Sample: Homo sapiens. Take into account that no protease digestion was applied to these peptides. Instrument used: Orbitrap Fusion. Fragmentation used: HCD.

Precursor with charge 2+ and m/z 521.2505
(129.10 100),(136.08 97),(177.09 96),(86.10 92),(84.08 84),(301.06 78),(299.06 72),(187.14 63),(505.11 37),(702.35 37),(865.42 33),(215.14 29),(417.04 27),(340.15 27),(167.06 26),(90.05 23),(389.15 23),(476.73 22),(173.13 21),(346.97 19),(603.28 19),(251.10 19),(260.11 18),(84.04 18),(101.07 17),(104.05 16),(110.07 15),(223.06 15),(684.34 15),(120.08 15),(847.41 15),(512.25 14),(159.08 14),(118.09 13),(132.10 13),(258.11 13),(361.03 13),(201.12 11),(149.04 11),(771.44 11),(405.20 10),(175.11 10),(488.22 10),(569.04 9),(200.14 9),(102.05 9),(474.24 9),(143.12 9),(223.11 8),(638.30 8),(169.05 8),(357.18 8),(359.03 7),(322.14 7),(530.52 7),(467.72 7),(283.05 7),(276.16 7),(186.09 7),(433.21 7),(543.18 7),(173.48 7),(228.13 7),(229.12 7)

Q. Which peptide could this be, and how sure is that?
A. TIMQEVYSA, 0.99

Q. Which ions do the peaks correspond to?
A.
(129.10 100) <?>,(136.08 97) <immonium Y>,(177.09 96) <y2>,(86.10 92) <immonium L/I>,(84.08 84) <?>,(301.06 78) <?>,(299.06 72) <?>,(187.14 63) <a2>,(505.11 37) <?>,(702.35 37) <b6>,(865.42 33) <b7>,(215.14 29) <b2>,(417.04 27) <?>,(340.15 27) <y3>,(167.06 26) <?>,(90.05 23) <y1>,(389.15 23) <int MQE>,(476.73 22) <?>,(173.13 21) <?>,(346.97 19) <?>,(603.28 19) <b5>,(251.10 19) <int YS>,(260.11 18) <int MQ>,(84.04 18) <immonium E-H2O>,(101.07 17) <immonium Q>,(104.05 16) <immonium M>,(110.07 15) <?>,(223.06 15) <?>,(684.34 15) <b6-H2O>,(120.08 15) <?>,(847.41 15) <b7-H2O>,(512.25 14) <prec-H2O++>,(159.08 14) <y2-H2O>,(118.09 13) <?>,(132.10 13) <?>,(258.11 13) <int QE>,(361.03 13) <?>,(201.12 11) <int EV-CO>,(149.04 11) <?>,(771.44 11) <?>,(405.20 10) <?>,(175.11 10) <?>,(488.22 10) <int MQEV>,(569.04 9) <?>,(200.14 9) <?>,(102.05 9) <immonium E>,(474.24 9) <b4>,(143.12 9) <?>,(223.11 8) <int YS-CO>,(638.30 8) <?>,(169.05 8) <?>,(357.18 8) <int QEV>,(359.03 7) <?>,(322.14 7) <y3-H2O>,(530.52 7) <?>,(467.72 7) <?>,(283.05 7) <?>,(276.16 7) <?>,(186.09 7) <?>,(433.21 7) <?>,(543.18 7) <?>,(173.48 7) <?>,(228.13 7) <?>,(229.12 7) <int EV>

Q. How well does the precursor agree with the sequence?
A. The theoretical m/z is 521.2497, which gives an error of +1.5 ppm.

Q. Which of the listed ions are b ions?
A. b2, b4, b5, b6 and b7.

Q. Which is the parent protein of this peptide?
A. Gem-associated protein 5 (GEMIN5, Q8TEQ6), residues 1241 to 1249.